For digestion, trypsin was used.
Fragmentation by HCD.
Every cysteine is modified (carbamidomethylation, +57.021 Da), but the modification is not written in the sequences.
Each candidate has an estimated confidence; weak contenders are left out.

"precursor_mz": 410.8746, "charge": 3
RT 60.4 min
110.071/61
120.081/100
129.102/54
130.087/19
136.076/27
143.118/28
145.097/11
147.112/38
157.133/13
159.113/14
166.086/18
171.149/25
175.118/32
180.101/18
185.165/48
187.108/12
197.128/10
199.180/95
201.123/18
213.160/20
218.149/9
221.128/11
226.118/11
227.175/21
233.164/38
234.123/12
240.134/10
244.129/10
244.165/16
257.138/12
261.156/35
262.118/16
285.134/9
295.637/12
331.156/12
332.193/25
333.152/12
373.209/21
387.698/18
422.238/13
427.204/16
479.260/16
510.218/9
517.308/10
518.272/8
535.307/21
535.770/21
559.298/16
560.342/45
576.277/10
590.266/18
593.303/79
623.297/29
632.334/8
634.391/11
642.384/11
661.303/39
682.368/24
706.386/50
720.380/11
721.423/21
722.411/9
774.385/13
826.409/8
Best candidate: EDIVLAYHDR (confidence 99%)
Mods: none
Mass error: -1.7 ppm
Intensity explained: 17%
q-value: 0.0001
Stretches of unproven order: E1-V4, H8-D9
Peaks accounted for: 110.071 -> imm. H, 136.076 -> imm. Y, 175.118 -> y1, 295.637 -> y4++, 331.156 -> y5++, 387.698 -> y6++, 427.204 -> y3, 590.266 -> y4, 661.303 -> y5, 774.385 -> y6